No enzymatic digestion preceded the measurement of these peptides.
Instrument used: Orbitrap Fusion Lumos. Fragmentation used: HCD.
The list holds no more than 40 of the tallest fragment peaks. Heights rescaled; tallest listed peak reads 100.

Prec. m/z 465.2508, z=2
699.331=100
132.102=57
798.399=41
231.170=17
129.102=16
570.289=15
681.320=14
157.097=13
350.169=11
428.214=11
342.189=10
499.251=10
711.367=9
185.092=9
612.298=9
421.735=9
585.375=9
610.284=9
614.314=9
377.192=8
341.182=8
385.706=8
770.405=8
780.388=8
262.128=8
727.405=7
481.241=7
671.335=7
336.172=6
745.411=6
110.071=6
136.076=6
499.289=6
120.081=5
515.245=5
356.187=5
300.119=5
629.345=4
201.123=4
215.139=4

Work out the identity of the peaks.
132.10: y1 +L, 231.17: y2 +V, 745.41: y7, 421.74: y8++ +P, 185.09: b2 +SP, 300.12: b3 +D, 428.21: b4 +K, 499.25: b5 +A, 570.29: b6 +A, 699.33: b7 +E, 350.17: b7++, 798.40: b8 +V, 727.41: y7-H2O, 481.24: b5-H2O, 681.32: b7-H2O, 780.39: b8-H2O, 157.10: a2, 671.34: a7, 770.41: a8, 341.18: PDK internal, 612.30: PDKAAE internal

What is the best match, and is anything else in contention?
SPDKAAEVL
ID confidence: near certain
Next best: none

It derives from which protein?
Hypermethylated in cancer 1 protein (HIC1, Q14526), residues 704 to 712.

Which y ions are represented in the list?
y1, y2, y7 and y8.

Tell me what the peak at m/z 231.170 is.
It is y2 at m/z 231.170: the last 2 residues (VL), charge 1+.